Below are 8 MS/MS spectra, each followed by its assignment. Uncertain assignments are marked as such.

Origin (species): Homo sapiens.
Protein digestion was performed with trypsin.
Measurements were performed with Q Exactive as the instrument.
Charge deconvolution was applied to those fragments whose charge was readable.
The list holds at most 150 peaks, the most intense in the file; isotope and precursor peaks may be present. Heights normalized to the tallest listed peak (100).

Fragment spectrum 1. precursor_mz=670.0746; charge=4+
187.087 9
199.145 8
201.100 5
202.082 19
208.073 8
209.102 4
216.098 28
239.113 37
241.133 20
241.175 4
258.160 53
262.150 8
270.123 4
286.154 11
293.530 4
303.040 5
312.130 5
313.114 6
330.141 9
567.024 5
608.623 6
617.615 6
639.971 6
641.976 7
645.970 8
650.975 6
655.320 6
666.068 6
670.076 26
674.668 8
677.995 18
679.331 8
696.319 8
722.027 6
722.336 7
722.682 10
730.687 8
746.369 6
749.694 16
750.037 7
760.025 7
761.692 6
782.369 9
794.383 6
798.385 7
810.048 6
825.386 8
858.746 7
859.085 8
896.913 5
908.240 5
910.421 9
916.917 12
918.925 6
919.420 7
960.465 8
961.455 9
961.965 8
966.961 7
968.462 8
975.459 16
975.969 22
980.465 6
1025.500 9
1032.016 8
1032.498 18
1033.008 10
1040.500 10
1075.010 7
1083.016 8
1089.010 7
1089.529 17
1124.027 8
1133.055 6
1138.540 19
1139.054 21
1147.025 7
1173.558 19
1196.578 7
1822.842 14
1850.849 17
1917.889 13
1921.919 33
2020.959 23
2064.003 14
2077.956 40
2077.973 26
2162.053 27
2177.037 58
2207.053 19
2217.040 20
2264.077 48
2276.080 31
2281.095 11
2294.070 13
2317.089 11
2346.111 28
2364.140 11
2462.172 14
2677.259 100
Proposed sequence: unidentified

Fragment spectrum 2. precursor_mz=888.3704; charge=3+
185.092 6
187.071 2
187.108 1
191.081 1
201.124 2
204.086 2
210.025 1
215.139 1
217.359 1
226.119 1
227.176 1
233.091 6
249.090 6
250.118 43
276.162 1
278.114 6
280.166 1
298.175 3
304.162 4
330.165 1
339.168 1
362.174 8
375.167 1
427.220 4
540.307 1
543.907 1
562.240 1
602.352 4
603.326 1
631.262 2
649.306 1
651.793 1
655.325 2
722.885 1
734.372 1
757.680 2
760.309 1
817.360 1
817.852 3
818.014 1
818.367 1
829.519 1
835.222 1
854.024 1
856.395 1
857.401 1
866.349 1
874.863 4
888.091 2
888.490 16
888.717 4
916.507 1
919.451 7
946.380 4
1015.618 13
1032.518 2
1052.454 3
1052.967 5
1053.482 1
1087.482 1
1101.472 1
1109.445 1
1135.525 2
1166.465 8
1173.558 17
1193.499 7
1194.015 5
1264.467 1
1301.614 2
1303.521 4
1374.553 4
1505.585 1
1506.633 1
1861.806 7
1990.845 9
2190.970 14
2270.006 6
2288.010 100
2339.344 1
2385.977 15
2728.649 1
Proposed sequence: NYPSLELDKMAHGYGEES[Phospho]EEER
Confidence: 75%
Runners-up: none in contention
Fragment assignments: 185.09 internal PS, 187.07 internal GE, 201.12 internal SL, 250.12 a2, 278.11 b2, 280.17 internal PSL-18, 298.18 internal PSL, 304.16 y2, 330.17 internal SLE, 375.17 b3, 427.22 internal PSLE, 540.31 internal PSLEL, 562.24 y4, 631.26 y5-98, 760.31 y6-98, 817.36 y14-98^2+, 866.35 y14^2+, 874.86 y15-98^2+, 946.38 y8-98, 1052.45 y18-98^2+, 1101.47 y18^2+, 1109.45 y9-98, 1166.47 y10-98, 1173.56 b10-18, 1193.50 y20^2+, 1303.52 y11-98, 1374.55 y12-98, 1505.59 y13-98, 1861.81 y16-98, 1990.85 y17-98, 2190.97 y19-98, 2288.01 y20-98, 2385.98 y20

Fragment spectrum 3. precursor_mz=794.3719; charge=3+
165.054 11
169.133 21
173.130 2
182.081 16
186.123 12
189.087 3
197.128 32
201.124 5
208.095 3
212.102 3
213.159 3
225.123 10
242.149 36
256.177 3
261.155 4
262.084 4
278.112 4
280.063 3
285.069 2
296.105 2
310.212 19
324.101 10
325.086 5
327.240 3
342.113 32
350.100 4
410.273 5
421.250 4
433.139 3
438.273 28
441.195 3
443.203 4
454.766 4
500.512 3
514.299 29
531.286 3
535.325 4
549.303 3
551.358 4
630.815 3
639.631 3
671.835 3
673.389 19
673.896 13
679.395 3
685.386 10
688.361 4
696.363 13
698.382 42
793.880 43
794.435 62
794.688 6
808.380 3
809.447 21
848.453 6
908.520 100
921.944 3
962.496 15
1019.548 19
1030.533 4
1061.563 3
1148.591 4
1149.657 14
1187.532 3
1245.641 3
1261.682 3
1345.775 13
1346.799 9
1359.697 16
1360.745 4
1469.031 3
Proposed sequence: STGKPTLYNVSLVM[Oxidation]SDTAGTC[Carbamidomethyl]Y
Confidence: 90%
Runners-up: none in contention
Theoretical neutral mass: 2380.0927 Da | Matched intensity: 13% | Bonds covered: 10 of 21 | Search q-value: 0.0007 | Protein's organism: Homo sapiens | Residues whose order the peaks leave open: S1-T2, G3-L7, M14-T20
Fragment assignments: 182.08 y1, 189.09 b2, 324.10 y2-18, 342.11 y2, 531.29 b10^2+, 685.39 b7, 848.45 b8, 962.50 b9, 1061.56 b10, 1148.59 b11, 1261.68 b12, 1360.75 b13

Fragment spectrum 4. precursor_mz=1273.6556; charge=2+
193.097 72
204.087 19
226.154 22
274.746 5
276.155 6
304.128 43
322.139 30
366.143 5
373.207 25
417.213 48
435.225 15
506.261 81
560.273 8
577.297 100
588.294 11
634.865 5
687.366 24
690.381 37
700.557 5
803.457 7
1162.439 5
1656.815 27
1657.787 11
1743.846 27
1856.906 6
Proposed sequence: [Carbamidomethyl]-YTIAALLSPYSYSTTAVVTNPKE
Confidence: 75%
Runners-up: none in contention
Fragment assignments: 193.10 a1, 226.15 internal PK, 276.16 y2, 304.13 b2-18, 322.14 b2, 373.21 y3, 417.21 b3-18, 435.23 b3, 506.26 b4, 577.30 b5, 588.29 y5, 687.37 y6, 690.38 b6, 803.46 b7, 1656.82 y15, 1743.85 y16, 1856.91 y17

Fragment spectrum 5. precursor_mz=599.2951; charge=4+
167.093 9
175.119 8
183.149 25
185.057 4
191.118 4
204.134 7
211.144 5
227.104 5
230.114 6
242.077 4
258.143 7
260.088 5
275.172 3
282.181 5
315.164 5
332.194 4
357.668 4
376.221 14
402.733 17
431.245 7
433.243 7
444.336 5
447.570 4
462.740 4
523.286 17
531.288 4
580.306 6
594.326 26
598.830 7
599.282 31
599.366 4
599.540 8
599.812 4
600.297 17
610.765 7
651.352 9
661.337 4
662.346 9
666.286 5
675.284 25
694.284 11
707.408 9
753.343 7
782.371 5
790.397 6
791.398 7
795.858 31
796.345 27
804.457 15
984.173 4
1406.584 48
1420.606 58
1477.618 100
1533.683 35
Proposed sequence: [Carbamidomethyl]-KGDTFSC[Carbamidomethyl]MVGHEALPLAFTQK
Confidence: 30%
Runners-up: KGDTFSC[Carbamidomethyl]MVGHE[Carbamidomethyl]ALPLAFTQK (15%); K[Carbamidomethyl]GDTFSC[Carbamidomethyl]MVGHEALPLAFTQK (5%); KGDTFSC[Carbamidomethyl]MVGH[Carbamidomethyl]EALPLAFTQK (5%)
The doubt is over which residue is modified.
Fragment assignments, taking the likeliest candidate: 183.15 internal LP-28, 211.14 internal LP, 230.11 b4^2+, 258.14 y2-17, 275.17 y2, 282.18 internal ALP, 376.22 y3, 402.73 y7^2+, 433.24 internal LAFT, 523.29 y4, 594.33 y5, 707.41 y6, 795.86 b14^2+, 804.46 y7, 1406.58 b12, 1477.62 b13

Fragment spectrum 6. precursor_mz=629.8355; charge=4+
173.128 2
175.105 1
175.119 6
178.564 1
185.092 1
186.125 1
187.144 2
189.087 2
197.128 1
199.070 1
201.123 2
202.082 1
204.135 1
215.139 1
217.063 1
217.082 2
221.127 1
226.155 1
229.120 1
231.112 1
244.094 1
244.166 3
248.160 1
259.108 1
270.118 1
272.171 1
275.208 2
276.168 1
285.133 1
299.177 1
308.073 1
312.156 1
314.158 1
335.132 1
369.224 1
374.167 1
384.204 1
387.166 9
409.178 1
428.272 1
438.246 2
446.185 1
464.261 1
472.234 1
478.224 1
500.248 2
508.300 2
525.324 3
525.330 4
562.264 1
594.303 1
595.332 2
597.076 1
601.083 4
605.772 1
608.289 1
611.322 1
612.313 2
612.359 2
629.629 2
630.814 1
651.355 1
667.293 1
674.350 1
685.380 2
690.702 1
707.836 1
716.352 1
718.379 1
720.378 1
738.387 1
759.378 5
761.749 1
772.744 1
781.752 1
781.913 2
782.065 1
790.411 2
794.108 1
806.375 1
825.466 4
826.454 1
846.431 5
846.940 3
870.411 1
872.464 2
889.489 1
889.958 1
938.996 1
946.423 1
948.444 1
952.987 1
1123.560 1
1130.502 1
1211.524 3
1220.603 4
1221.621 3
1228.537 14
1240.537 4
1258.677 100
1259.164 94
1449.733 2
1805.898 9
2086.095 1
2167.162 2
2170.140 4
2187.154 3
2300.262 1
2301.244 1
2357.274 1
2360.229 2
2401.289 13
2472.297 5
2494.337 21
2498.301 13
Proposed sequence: unidentified

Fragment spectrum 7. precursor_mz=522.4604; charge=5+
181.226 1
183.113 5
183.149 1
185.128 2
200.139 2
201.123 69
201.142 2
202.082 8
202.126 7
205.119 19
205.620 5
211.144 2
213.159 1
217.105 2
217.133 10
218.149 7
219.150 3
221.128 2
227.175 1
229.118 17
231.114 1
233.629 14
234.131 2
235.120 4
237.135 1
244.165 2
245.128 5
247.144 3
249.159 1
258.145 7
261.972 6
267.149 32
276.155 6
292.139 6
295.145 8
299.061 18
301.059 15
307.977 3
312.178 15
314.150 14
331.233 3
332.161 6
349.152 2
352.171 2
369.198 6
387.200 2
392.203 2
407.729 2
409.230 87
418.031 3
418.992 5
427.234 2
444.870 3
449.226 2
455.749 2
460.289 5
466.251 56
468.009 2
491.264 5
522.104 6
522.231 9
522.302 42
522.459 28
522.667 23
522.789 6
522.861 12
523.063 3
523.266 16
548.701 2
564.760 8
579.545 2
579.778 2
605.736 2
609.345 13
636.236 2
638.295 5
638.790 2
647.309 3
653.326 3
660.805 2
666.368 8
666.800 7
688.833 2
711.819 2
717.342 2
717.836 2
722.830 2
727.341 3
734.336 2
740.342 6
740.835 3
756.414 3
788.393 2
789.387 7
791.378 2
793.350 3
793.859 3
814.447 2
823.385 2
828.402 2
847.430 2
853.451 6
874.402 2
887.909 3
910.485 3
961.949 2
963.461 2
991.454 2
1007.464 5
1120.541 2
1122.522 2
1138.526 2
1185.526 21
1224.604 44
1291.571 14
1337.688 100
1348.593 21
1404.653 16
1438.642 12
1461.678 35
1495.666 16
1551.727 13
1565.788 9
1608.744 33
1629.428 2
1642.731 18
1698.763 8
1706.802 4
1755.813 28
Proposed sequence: [Carbamidomethyl]-FFTREPQDTYHYLPFSLPHR
Confidence: 15%
Runners-up: FFTRE[Carbamidomethyl]PQDTYHYLPFSLPHR (10%)
The doubt is over which residue is modified.
Fragment assignments, taking the likeliest candidate: 205.12 y3^2+, 205.62 y3^2+ M+1, 312.18 y2, 314.15 internal PFS-18, 332.16 internal PFS, 387.20 internal TRE, 392.20 y3-17, 409.23 y3, 427.23 y7^2+, 522.46 precursor^5+, 609.35 y5, 740.34 b11^2+, 756.41 y6, 963.46 b7, 991.45 b15-18^2+, 1120.54 y18-17^2+, 1642.73 b12, 1755.81 b13

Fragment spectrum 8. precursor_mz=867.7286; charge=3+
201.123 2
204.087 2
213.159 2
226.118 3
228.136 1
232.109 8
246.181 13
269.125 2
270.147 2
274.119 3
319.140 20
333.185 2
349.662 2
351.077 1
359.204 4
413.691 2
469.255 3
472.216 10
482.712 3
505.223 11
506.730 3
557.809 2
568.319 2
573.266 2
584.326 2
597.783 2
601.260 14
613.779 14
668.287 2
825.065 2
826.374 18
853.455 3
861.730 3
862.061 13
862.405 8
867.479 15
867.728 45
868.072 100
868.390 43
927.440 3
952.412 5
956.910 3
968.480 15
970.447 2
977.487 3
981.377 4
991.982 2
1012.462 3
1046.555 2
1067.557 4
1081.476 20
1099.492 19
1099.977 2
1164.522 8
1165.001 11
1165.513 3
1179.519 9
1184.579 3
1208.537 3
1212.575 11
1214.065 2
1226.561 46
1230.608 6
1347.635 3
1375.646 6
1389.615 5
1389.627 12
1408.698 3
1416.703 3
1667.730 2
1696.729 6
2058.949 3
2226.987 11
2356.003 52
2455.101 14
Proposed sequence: ERADEPQWSLYPSDSQVSEEVK with a sodium ion in place of a proton (+21.982 Da); the site is not settled
Confidence: 90%
Runners-up: none in contention
Protein's organism: Homo sapiens
Fragment assignments: 201.12 internal SL, 226.12 internal PQ, 228.14 internal QV, 246.18 y2, 269.13 b2-17, 274.12 internal WS, 349.66 b6^2+, 413.69 b7^2+, 472.22 b4, 506.73 b8^2+, 573.27 a5, 597.78 b10-18^2+, 601.26 b5, 613.78 y11^2+, 826.37 b7, 861.73 precursor-18^3+, 862.06 precursor-17^3+, 991.98 y17-18^2+, 1012.46 b8, 1081.48 b9-18, 1099.49 b9, 1184.58 a10, 1208.54 y11-18, 1212.58 b10, 1226.56 y11, 1347.64 a11, 1375.65 b11, 1389.62 y12, 1696.73 b14, 2226.99 b19, 2356.00 b20, 2455.10 b21